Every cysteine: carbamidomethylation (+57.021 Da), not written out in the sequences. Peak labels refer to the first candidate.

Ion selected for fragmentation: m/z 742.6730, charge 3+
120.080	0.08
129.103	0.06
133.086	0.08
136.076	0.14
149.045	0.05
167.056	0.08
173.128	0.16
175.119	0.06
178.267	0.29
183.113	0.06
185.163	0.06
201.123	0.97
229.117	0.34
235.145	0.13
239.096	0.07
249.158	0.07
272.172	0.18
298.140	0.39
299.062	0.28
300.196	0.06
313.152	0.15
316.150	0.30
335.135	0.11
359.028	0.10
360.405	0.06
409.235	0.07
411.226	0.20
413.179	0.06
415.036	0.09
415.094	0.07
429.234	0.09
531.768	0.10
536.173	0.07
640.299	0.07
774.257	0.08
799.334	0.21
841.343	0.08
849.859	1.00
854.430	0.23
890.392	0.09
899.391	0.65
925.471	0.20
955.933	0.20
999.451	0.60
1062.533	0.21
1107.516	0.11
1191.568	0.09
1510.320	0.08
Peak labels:
* 175.12 = y1 +R
* 272.17 = y2 +P
* 409.24 = y3 +H
* 640.30 = y5 +AC
* 854.43 = y7 +LT
* 925.47 = y8 +A
* 1062.53 = y9 +H
* 531.77 = y9++
* 1191.57 = y10 +E
* 799.33 = y13++ +DCM
* 849.86 = y14++ +T
* 899.39 = y15++ +V
* 955.93 = y16++ +L
* 999.45 = y17++ +S
* 229.12 = b2 +DL
* 316.15 = b3 +S
* 429.23 = b4 +L
* 841.34 = y14-NH3++
* 890.39 = y15-H2O++
* 298.14 = b3-H2O
* 411.23 = b4-H2O
* 201.12 = a2
Likeliest peptide: DLSLVTDCMEHALTACHPR (confidence 0.99)
Modified residues: only the fixed ones
Molecular formula: C91H148N28O31S3
Calculated monoisotopic mass: 2225.0027 Da
Bonds covered: 13 of 18
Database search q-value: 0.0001
Measured neutral mass: 2224.997 Da

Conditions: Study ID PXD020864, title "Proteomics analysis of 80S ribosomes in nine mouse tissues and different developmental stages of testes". The origin of the sample is Mus musculus. Sample details: material: liver; time: adult; extract: 80S ribosome (monosome) proteins. enzyme=trypsin. Acquired on Orbitrap Fusion Lumos with HCD.